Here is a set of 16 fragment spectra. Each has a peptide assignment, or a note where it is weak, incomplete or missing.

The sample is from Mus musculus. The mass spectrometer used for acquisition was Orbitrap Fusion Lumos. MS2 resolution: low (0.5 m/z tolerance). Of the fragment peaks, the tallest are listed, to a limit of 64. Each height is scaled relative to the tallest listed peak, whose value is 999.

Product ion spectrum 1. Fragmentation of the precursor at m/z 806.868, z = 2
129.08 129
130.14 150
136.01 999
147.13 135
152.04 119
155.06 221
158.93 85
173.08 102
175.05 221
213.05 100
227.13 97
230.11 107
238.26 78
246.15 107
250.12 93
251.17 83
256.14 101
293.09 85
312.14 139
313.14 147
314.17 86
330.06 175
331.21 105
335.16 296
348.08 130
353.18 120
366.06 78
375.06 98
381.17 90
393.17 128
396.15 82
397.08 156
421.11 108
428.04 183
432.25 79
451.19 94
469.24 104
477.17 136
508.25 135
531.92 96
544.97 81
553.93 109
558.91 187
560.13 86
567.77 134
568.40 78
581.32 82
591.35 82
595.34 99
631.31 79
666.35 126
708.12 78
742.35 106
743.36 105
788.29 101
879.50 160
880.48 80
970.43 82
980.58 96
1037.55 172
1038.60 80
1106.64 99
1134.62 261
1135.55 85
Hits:
- (-17.03)-QSS(+79.97)LPGTGGVASDFVK	weak
- (-17.03)-QS(+79.97)SLPGTGGVASDFVK	weak
Positional isomers that this scan does not fully resolve.
Observed mass: 1611.721 Da
Peak assignments for the leading candidate: {"y1-H2O": 129.08, "y1-NH3": 130.14, "y1": 147.13, "y2": 246.15, "b3-H2O": 348.08, "b3": 366.06, "b4-H3PO4": 381.17, "y3": 393.17, "a4": 451.19, "y4": 508.25, "y12++": 567.77, "y5": 595.34, "y6": 666.35, "y14++": 708.12, "y9": 879.50, "y9 isotope": 880.48, "y10": 980.58, "y11": 1037.55, "y11 isotope": 1038.60, "y12": 1134.62, "y12 isotope": 1135.55}

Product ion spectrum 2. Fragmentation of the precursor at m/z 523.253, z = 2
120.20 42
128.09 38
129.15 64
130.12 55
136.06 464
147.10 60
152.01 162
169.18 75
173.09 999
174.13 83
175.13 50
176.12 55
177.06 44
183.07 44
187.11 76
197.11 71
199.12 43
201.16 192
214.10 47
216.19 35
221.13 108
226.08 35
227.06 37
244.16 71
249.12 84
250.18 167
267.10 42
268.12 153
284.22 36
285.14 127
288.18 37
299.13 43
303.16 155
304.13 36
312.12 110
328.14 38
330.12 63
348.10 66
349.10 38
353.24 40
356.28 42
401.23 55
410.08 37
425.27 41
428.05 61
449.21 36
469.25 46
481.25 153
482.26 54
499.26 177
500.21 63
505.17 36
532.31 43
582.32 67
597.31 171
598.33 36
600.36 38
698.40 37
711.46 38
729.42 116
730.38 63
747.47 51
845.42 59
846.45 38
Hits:
- SIFTPVSS(+79.97)K	moderate
- SIFTPVS(+79.97)SK	very weak
Positional isomers that this scan does not fully resolve.
Observed mass: 1044.491 Da
Peak assignments for the leading candidate: {"imm F": 120.20, "y1-H2O": 129.15, "y1": 147.10, "a2": 173.09, "b2-H2O": 183.07, "b2": 201.16, "y2-H3PO4": 216.19, "y5-H3PO4++": 250.18, "y3-H3PO4": 303.16, "b3-H2O": 330.12, "b3": 348.10, "y3": 401.23, "b4": 449.21, "y5-H3PO4": 499.26, "y5": 597.31, "y5 isotope": 598.33, "y6-H3PO4": 600.36, "y6": 698.40, "y7-H3PO4": 747.47, "y7": 845.42, "y7 isotope": 846.45}

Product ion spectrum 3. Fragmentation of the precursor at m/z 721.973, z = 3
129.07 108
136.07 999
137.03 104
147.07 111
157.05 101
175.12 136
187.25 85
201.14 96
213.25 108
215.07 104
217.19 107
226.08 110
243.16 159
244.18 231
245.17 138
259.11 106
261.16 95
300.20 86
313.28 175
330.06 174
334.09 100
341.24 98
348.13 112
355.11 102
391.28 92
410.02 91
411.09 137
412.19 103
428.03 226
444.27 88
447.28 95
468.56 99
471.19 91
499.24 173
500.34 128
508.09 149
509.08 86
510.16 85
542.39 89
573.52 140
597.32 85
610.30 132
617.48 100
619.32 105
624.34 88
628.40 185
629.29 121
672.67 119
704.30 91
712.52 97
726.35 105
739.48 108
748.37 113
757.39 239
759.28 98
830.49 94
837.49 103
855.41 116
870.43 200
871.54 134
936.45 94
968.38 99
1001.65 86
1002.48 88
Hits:
- FGLEGDEESTMLEESVS(+79.97)PK	very strong
Formula: C88H139N20O39PS
Calculated monoisotopic mass: 2162.8967 Da
Share of listed intensity explained: 30%
Observed mass: 2162.897 Da
Peak assignments: {"y1-H2O": 129.07, "y1": 147.07, "y2": 244.18, "b3-H2O": 300.20, "y3-H3PO4": 313.28, "y3": 411.09, "b4": 447.28, "y5-H3PO4": 499.24, "y5": 597.32, "b6": 619.32, "y6-H3PO4": 628.40, "y6": 726.35, "b7": 748.37, "y7-H3PO4": 757.39, "y7": 855.41, "y8-H3PO4": 870.43, "y8-H3PO4 isotope": 871.54, "y8": 968.38}

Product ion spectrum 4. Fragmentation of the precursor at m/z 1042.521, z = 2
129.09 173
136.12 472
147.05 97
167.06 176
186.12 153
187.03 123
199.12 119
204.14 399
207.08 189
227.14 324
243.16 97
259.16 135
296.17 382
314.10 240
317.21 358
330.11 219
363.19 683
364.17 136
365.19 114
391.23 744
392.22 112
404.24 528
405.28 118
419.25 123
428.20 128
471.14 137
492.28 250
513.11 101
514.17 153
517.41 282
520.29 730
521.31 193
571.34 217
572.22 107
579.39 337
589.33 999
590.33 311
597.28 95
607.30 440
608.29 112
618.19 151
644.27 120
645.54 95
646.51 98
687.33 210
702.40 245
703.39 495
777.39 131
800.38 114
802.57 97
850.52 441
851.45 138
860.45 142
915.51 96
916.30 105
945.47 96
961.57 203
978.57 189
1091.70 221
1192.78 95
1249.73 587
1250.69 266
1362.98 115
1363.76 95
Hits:
- QLS(+79.97)PESLGTLQFGELSLGK	strong
Formula: C89H147N22O33P
Calculated monoisotopic mass: 2083.0239 Da
Share of listed intensity explained: 40%
Observed mass: 2083.027 Da
Peak assignments: {"y1-H2O": 129.09, "y1": 147.05, "y2-H2O": 186.12, "y2": 204.14, "y3": 317.21, "b3-H2O": 391.23, "y4": 404.24, "y4 isotope": 405.28, "y5": 517.41, "a5": 607.30, "b5-NH3": 618.19, "y6": 646.51, "y7": 703.39, "y8": 850.52, "y8 isotope": 851.45, "y9-NH3": 961.57, "y9": 978.57, "y10": 1091.70, "y11": 1192.78, "y12": 1249.73, "y12 isotope": 1250.69}

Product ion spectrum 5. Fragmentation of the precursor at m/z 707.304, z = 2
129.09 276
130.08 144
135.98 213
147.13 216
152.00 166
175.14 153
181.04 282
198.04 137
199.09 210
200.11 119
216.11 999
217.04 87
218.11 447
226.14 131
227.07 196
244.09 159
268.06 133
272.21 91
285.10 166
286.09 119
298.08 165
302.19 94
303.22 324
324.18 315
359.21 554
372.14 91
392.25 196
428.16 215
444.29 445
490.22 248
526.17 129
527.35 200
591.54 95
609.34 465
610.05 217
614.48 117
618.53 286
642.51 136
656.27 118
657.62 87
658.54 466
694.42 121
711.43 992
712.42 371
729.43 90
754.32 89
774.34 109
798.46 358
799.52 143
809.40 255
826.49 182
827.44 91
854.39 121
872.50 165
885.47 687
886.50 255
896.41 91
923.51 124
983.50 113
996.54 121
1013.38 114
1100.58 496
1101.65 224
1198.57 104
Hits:
- SQSQSSPSVS(+79.97)PSR	strong
Formula: C52H89N18O26P
Calculated monoisotopic mass: 1412.5933 Da
Share of listed intensity explained: 49%
Observed mass: 1412.593 Da
Peak assignments: {"y1": 175.14, "b2-H2O": 198.04, "b2-NH3": 199.09, "b2": 216.11, "b3-H2O": 285.10, "b3": 303.22, "y3": 359.21, "a5": 490.22, "y4": 526.17, "y5-H3PO4": 527.35, "p-H3PO4++": 658.54, "y7-H3PO4": 711.43, "y8-H3PO4": 798.46, "y8-H3PO4 isotope": 799.52, "y7": 809.40, "y9-H3PO4": 885.47, "y9-H3PO4 isotope": 886.50, "y8": 896.41, "y9": 983.50, "y11-H3PO4": 1100.58, "y11-H3PO4 isotope": 1101.65, "y11": 1198.57}

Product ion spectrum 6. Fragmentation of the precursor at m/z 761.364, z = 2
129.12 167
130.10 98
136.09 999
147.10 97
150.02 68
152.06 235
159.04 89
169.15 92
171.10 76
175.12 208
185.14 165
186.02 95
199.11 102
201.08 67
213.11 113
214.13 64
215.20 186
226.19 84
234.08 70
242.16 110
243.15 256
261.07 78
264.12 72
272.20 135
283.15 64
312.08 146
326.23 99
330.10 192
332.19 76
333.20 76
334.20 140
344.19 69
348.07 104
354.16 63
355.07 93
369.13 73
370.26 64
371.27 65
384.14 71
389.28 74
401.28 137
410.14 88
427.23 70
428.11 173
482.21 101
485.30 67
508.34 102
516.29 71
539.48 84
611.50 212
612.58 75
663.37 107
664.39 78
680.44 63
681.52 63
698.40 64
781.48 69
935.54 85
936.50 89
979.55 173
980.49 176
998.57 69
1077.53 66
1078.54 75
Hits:
- LETTPTTS(+79.97)PLPER	moderate
- LETTPTT(+79.97)SPLPER	very weak
- LETTPT(+79.97)TSPLPER	very weak
Positional isomers that this scan does not fully resolve.
Observed mass: 1520.713 Da
Peak assignments for the leading candidate: {"y1": 175.12, "a2": 215.20, "b2-NH3": 226.19, "b2": 243.15, "b3-H2O": 326.23, "b3": 344.19, "y3-NH3": 384.14, "y3": 401.28, "b4-H2O": 427.23, "y9++": 539.48, "y5": 611.50, "y5 isotope": 612.58, "y6-H3PO4": 680.44, "y7-H3PO4": 781.48, "y9-H3PO4": 979.55, "y8": 980.49, "y9": 1077.53}

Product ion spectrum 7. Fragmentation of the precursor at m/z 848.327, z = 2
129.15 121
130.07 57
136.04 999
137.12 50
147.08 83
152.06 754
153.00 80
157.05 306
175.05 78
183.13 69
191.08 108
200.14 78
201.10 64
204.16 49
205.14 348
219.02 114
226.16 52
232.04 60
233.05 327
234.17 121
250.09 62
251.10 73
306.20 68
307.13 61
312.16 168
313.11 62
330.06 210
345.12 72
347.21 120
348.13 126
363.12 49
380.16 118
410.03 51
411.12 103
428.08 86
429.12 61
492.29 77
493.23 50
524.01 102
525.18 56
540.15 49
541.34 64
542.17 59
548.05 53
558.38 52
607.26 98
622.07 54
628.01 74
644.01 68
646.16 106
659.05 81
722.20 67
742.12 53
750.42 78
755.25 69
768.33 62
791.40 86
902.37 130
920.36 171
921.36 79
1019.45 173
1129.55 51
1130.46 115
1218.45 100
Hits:
- TMFAQVES(+79.97)DDEESK	very strong
Formula: C66H103N16O32PS
Calculated monoisotopic mass: 1694.6383 Da
Share of listed intensity explained: 27%
Observed mass: 1694.639 Da
Peak assignments: {"y1-H2O": 129.15, "y1": 147.08, "a2": 205.14, "b2": 233.05, "y3-H2O": 345.12, "y3": 363.12, "b3": 380.16, "y4": 492.29, "y5": 607.26, "y11++": 659.05, "y6": 722.20, "y7-H3PO4": 791.40, "y8-H3PO4": 920.36, "y8-H3PO4 isotope": 921.36, "y9-H3PO4": 1019.45, "y11-H3PO4": 1218.45}

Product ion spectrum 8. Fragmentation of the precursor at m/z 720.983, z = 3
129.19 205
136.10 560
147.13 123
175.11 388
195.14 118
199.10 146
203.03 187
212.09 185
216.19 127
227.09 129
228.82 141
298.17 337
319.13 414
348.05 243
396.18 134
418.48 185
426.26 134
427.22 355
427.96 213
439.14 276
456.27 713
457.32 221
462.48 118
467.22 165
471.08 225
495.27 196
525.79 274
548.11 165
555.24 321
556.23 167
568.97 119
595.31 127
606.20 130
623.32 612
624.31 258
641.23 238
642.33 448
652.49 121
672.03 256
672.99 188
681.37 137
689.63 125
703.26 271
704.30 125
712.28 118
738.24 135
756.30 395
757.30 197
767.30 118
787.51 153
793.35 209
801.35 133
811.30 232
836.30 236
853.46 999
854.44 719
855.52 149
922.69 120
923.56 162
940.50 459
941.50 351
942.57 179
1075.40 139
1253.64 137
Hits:
- DSLSTHTS(+79.97)PSQSPNSVHGSR	weak
- DSLSTHTSPS(+79.97)QSPNSVHGSR	very weak
- DSLSTHTSPSQS(+79.97)PNSVHGSR	very weak
- DSLSTHT(+79.97)SPSQSPNSVHGSR	very weak
Positional isomers that this scan does not fully resolve.
Observed mass: 2159.927 Da
Peak assignments for the leading candidate: {"y1": 175.11, "b2": 203.03, "y4++": 228.82, "b3-H2O": 298.17, "y3": 319.13, "y8++": 427.22, "y4": 456.27, "y4 isotope": 457.32, "y10-H2O++": 525.79, "y5": 555.24, "b6-H2O": 623.32, "b6": 641.23, "y6": 642.33, "b13++": 703.26, "y7": 756.30, "y7 isotope": 757.30, "b8-H3PO4": 811.30, "y8": 853.46, "y17++": 923.56, "y9": 940.50, "y9 isotope": 941.50, "b10-H2O": 1075.40}

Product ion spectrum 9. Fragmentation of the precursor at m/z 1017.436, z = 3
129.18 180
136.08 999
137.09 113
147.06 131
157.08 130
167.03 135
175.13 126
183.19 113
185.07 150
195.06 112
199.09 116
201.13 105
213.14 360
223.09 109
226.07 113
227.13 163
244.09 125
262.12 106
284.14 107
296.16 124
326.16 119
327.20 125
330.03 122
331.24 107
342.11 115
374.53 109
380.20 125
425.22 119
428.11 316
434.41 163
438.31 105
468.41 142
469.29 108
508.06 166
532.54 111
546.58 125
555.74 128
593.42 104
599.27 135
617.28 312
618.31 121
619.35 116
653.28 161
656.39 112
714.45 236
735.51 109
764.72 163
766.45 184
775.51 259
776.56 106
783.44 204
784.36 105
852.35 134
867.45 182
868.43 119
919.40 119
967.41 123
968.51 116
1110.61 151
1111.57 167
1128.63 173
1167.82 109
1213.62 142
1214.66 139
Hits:
- RPPSQSLTSSSLSS(+79.97)PDIFDSPS(+79.97)PEEDK	weak
- RPPSQSLTSSSLSSPDIFDS(+79.97)PS(+79.97)PEEDK	very weak
- RPPSQSLTSSSLS(+79.97)SPDIFDSPS(+79.97)PEEDK	very weak
- RPPSQSLTS(+79.97)SSLSSPDIFDSPS(+79.97)PEEDK	very weak
Positional isomers that this scan does not fully resolve.
Observed mass: 3049.286 Da
Peak assignments for the leading candidate: {"a1 or y1-H2O": 129.18, "y1": 147.06, "y2-H2O": 244.09, "y2": 262.12, "b6++": 327.20, "b8++": 434.41, "b4": 438.31, "y5-H2O": 599.27, "y5": 617.28, "y5 isotope": 618.31, "b6": 653.28, "b7": 766.45, "y7-H3PO4": 783.44, "b8": 867.45, "b8 isotope": 868.43, "b11-H2O": 1110.61, "b11-NH3": 1111.57, "b11": 1128.63, "a12": 1213.62}

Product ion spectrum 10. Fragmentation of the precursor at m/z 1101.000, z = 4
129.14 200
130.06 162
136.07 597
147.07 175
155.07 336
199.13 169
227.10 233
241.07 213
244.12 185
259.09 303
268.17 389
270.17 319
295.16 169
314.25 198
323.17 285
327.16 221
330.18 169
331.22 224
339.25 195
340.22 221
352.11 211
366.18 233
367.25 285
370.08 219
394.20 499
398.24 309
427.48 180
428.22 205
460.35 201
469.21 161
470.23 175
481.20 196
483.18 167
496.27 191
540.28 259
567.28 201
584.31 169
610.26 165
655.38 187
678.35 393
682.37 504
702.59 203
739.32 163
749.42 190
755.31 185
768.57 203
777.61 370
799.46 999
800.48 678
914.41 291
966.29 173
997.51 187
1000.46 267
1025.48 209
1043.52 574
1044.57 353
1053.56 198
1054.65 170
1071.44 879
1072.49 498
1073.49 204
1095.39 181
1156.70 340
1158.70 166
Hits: no peptide assigned
Observed mass: 4399.971 Da

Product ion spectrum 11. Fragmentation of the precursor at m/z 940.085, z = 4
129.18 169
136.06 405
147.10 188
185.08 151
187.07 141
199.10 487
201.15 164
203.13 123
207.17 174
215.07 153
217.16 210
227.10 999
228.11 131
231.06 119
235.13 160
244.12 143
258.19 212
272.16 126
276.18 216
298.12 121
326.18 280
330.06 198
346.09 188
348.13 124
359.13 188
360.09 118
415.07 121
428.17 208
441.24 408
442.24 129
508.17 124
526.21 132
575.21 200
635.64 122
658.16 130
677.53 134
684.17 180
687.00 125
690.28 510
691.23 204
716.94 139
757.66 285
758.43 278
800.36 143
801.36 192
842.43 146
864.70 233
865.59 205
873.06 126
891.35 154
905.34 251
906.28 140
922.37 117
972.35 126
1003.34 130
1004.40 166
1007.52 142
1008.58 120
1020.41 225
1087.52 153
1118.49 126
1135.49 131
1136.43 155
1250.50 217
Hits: unassigned
Observed mass: 3756.311 Da

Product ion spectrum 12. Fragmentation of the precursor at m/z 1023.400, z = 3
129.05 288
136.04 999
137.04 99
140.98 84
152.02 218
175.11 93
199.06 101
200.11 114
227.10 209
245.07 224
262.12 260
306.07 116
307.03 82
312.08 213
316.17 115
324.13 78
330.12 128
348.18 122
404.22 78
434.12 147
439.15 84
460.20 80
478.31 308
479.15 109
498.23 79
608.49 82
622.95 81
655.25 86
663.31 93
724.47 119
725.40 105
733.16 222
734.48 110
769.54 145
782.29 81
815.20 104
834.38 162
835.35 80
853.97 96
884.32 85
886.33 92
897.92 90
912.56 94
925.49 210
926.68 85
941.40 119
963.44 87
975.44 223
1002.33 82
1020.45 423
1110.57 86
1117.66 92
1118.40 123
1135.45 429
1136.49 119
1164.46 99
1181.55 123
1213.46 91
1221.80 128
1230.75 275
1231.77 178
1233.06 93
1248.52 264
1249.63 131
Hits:
- EDAPPEDKES(+79.97)ESEAKLDGETAS(+79.97)DSESR	very weak
- EDAPPEDKESES(+79.97)EAKLDGETAS(+79.97)DSESR	very weak
- EDAPPEDKES(+79.97)ESEAKLDGET(+79.97)ASDSESR	very weak
- EDAPPEDKESES(+79.97)EAKLDGET(+79.97)ASDSESR	very weak
Positional isomers that this scan does not fully resolve.
Observed mass: 3067.178 Da
Peak assignments for the leading candidate: {"y1": 175.11, "b2-H2O": 227.10, "b2": 245.07, "y2": 262.12, "b3": 316.17, "y4-H2O": 460.20, "y4": 478.31, "y4 isotope": 479.15, "y14-H3PO4++": 724.47, "y7-H3PO4": 733.16, "y8-H3PO4": 834.38, "y8-H3PO4 isotope": 835.35, "y23+++": 886.33, "y9-H3PO4": 963.44, "b20-H2O++": 1110.57, "y10": 1118.40, "y11-H3PO4": 1135.45, "y11-H3PO4 isotope": 1136.49, "y12-H3PO4": 1248.52, "y12-H3PO4 isotope": 1249.63}

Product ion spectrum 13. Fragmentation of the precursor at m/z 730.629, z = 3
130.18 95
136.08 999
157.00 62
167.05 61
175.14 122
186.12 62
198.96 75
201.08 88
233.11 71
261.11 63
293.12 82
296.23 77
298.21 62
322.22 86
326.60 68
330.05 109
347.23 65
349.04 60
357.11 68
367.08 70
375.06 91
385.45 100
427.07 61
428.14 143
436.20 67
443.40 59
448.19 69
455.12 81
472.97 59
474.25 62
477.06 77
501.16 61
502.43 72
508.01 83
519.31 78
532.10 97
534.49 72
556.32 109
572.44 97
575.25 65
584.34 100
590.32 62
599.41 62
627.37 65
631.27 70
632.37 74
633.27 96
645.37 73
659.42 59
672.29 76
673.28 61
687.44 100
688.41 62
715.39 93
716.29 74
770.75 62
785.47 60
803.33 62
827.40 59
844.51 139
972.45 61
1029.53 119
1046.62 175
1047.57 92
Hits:
- DLS(+79.97)SS(+79.97)PPGPYGQEMYVFR	weak
- DLSS(+79.97)S(+79.97)PPGPYGQEMYVFR	very weak
- DLS(+79.97)S(+79.97)SPPGPYGQEMYVFR	very weak
Positional isomers that this scan does not fully resolve.
Observed mass: 2188.865 Da
Peak assignments for the leading candidate: {"imm Y": 136.08, "y1": 175.14, "a2": 201.08, "b3-H3PO4": 298.21, "y2": 322.22, "a4": 455.12, "b10-H3PO4++": 532.10, "b10-H2O++": 572.44, "y4": 584.34, "y10++": 645.37, "y5": 715.39, "b8-H3PO4": 803.33, "y6-NH3": 827.40, "y6": 844.51, "y7": 972.45, "y8": 1029.53}

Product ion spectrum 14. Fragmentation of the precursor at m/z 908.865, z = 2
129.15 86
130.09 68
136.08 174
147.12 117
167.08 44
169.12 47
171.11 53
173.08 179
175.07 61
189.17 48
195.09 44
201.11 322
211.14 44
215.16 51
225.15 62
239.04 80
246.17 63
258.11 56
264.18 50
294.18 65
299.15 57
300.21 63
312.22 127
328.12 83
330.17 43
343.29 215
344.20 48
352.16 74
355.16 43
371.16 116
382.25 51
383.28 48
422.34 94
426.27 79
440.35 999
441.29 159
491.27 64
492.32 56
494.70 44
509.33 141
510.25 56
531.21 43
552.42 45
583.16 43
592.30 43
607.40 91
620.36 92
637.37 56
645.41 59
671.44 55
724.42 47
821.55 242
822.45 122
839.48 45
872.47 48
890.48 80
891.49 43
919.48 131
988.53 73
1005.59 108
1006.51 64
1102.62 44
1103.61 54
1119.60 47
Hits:
- AELGMNDS(+79.97)PSQS(+79.97)PPVK	strong
Formula: C69H115N19O32P2S
Calculated monoisotopic mass: 1815.7151 Da
Share of listed intensity explained: 56%
Observed mass: 1815.715 Da
Peak assignments: {"y1-H2O": 129.15, "y1": 147.12, "a2": 173.08, "b2": 201.11, "y2": 246.17, "y3": 343.29, "b4": 371.16, "y4-H2O": 422.34, "y4": 440.35, "y4 isotope": 441.29, "y5-H3PO4": 509.33, "y5-H3PO4 isotope": 510.25, "y10-H3PO4++": 552.42, "y5": 607.40, "y6-H3PO4": 637.37, "y7-H3PO4": 724.42, "y8-H3PO4": 821.55, "y7": 822.45, "y8": 919.48, "y9-H3PO4": 988.53, "y10-H3PO4": 1103.61}

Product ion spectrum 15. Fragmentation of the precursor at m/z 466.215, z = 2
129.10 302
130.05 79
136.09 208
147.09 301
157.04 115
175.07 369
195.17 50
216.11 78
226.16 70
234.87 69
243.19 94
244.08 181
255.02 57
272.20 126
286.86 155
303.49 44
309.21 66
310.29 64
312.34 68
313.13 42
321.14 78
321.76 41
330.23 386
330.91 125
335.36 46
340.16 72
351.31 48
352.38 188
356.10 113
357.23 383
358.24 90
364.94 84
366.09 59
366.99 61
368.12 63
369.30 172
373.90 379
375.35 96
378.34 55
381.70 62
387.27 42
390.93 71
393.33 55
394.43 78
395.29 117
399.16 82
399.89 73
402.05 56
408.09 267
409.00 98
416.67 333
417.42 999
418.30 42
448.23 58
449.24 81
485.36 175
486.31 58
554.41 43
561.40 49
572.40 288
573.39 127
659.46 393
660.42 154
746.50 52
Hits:
- SSKS(+79.97)SLSR	weak
- SSKSS(+79.97)LSR	very weak
- S(+79.97)SKSSLSR	very weak
- SS(+79.97)KSSLSR	very weak
Positional isomers that this scan does not fully resolve.
Observed mass: 930.415 Da
Peak assignments for the leading candidate: {"a2": 147.09, "b2-H2O or y1-H2O": 157.04, "y1 or b2": 175.07, "y2-H2O": 244.08, "b6-H3PO4++": 286.86, "b7-H3PO4++ or y6-H3PO4++": 330.23, "y7-H3PO4++": 373.90, "y3": 375.35, "p-H3PO4++": 417.42, "b6-H3PO4": 572.40, "b6-H3PO4 isotope": 573.39, "y6-H3PO4 or b7-H3PO4": 659.46, "y7-H3PO4": 746.50}

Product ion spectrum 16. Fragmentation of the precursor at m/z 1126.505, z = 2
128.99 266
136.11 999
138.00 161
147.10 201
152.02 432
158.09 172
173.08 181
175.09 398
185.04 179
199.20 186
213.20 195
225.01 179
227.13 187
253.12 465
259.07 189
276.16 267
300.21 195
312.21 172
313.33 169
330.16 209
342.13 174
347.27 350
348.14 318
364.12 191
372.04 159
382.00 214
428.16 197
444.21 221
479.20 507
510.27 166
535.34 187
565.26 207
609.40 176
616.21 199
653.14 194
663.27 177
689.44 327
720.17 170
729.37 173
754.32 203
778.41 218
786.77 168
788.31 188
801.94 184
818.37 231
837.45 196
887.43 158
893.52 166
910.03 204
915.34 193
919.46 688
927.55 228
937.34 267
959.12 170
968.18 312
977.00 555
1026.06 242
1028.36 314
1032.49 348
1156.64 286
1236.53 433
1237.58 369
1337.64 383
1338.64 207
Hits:
- IADPEHDHTGFLTEY(+79.97)VATR	very strong
Formula: C96H143N26O35P
Calculated monoisotopic mass: 2250.9947 Da
Share of listed intensity explained: 38%
Observed mass: 2250.995 Da
Peak assignments: {"y1-NH3": 158.09, "y1": 175.09, "b2": 185.04, "y2-NH3": 259.07, "y2": 276.16, "b3": 300.21, "y3-NH3": 330.16, "y3": 347.27, "b6": 663.27, "y5": 689.44, "b7": 778.41, "y6": 818.37, "a8": 887.43, "b8": 915.34, "y7": 919.46, "y16++": 977.00, "y8": 1032.49, "y10": 1236.53, "y10 isotope": 1237.58, "y11": 1337.64, "y11 isotope": 1338.64}